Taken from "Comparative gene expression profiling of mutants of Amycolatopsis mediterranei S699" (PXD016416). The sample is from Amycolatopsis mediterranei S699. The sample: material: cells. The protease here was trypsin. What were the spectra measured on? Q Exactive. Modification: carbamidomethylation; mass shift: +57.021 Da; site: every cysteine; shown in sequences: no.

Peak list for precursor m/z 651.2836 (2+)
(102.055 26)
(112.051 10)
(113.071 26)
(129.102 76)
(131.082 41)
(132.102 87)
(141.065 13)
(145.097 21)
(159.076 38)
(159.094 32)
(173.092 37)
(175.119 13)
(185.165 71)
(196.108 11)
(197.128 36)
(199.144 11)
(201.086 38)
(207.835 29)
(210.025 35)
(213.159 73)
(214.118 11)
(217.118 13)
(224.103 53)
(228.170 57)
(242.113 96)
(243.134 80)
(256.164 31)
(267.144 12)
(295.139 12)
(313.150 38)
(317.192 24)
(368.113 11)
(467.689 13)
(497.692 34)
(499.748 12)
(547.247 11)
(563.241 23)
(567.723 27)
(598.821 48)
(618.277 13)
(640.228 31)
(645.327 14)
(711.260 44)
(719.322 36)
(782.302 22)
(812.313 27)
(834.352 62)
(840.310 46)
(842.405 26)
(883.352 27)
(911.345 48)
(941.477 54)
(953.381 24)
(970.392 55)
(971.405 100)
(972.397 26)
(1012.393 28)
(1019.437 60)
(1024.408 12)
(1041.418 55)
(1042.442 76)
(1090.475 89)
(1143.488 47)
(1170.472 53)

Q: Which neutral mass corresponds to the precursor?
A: 1300.553 Da, the result of (m/z minus 1.00728) times 2.

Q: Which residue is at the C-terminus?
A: L/I (leucine or isoleucine).

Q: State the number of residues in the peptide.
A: 13 residues.

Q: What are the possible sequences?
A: GTTASNDHGEAEI
Chance of being right: 99%

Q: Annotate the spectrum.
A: 132.102 = y1; 971.405 = y9; 1042.442 = y10; 1143.488 = y11; 159.076 = b2; 970.392 = b10; 1041.418 = b11; 1170.472 = b12; 243.134 = y2-H2O; 563.241 = y11-H2O^2; 141.065 = b2-H2O; 242.113 = b3-H2O; 313.150 = b4-H2O; 131.082 = a2; 102.055 = imm. E

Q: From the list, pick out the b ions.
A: b2, b10, b11 and b12.